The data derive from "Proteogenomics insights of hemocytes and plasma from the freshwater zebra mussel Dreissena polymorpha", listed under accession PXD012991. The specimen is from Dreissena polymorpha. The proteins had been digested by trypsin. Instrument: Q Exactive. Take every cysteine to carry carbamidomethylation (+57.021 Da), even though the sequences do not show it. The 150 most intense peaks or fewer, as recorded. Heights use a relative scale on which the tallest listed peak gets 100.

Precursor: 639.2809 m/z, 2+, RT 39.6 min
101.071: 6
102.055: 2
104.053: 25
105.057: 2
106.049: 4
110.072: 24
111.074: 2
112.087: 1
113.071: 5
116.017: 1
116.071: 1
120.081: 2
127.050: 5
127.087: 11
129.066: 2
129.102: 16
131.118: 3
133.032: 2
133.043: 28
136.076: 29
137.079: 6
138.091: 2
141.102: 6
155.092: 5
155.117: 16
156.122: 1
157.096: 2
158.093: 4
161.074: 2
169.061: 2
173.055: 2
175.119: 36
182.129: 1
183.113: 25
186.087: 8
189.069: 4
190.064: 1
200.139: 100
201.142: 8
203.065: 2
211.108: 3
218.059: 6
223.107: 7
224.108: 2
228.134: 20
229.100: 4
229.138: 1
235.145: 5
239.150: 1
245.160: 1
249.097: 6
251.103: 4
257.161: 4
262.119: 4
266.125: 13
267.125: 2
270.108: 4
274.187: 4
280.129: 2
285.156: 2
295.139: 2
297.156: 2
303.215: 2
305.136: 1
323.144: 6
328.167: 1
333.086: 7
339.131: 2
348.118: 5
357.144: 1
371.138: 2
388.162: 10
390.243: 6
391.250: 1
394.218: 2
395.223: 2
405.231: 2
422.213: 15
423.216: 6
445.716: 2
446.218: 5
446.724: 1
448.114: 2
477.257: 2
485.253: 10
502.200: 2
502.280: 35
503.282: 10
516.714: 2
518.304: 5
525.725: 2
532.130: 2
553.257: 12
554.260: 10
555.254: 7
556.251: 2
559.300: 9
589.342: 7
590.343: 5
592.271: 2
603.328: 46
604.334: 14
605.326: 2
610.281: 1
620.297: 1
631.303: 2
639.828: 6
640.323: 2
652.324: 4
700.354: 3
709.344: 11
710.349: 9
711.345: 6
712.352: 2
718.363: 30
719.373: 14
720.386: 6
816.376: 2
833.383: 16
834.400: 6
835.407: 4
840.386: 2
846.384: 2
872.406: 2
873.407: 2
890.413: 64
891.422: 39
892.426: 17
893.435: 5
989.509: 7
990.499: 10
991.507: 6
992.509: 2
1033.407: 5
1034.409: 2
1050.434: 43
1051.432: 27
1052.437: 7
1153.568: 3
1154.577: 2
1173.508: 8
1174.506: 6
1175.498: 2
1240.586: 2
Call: NLCGDDTPMVR (confidence 0.90)
Formula: C50H84N16O19S2 | Calculated monoisotopic mass: 1276.5540 Da | Bond coverage: 8 of 10 | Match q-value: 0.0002 | Residues whose order the peaks leave open: N1-L2
Fragment ions: 200.139 (a(2)+) | 603.328 (y(5)+) | 1050.434 (y(9)+) | 175.119 (y(1)+) | 502.280 (y(4)+) | 133.043 (C(cam) immonium) | 1051.432 (y(9)+ isotope) | 104.053 (M immonium) | 228.134 (b(2)+) | 833.383 (y(7)+) | 604.334 (y(5)+ isotope) | 503.282 (y(4)+ isotope) | 388.162 (b(3)+) | 485.253 (y(4)-NH3+) | 201.142 (a(2)+ isotope) | 1052.437 (y(9)+ 2nd isotope) | 333.086 (int. CGD) | 218.059 (int. CG) | 1033.407 (y(9)-NH3+) | 257.161 (y(2)-NH3+) | 229.100 (int. PM) | 274.187 (y(2)+) | 158.093 (y(1)-NH3+) | 211.108 (b(2)-NH3+) | 448.114 (int. CGDD) | 1034.409 (y(9)-NH3+ isotope) | 371.138 (b(3)-NH3+) | 173.055 (int. GD) | 516.714 (y(9)-H2O++) | 405.231 (y(3)+) | 525.725 (y(9)++) | 105.057 (M immonium isotope) | 328.167 (int. PMV) | 112.087 (R-NH3 immonium) | 229.138 (b(2)+ isotope) | 190.064 (int. CG-CO)